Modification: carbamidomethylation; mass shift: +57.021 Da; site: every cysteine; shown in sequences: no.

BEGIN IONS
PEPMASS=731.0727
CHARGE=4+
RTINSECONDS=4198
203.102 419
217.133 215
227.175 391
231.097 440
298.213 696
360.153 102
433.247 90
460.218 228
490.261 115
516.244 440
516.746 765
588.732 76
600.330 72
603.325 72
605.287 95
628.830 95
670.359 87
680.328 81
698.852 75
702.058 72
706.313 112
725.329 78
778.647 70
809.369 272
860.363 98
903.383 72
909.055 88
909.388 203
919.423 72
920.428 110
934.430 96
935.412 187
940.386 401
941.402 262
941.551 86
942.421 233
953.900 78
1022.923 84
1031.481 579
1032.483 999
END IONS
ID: VPFDAATLHTSTAM[+31.9898]AAQHGM[+15.9949]DDDGTGQK (speculative)
Neutral mass: 2920.262 Da
Peak annotations: 490.261 = y5, 605.287 = y6, 588.732 = y11++, 909.055 = y26+++, 941.402 = y27+++, 909.388 = y26+++ 13C

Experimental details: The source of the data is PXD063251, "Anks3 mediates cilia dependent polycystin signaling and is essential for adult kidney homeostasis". Sample: Mus musculus. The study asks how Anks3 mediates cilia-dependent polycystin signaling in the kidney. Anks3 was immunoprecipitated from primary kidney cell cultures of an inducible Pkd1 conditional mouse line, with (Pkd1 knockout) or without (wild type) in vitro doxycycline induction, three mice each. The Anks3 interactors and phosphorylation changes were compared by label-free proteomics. Digestion of the proteins employed trypsin. Data were collected on Q Exactive Plus.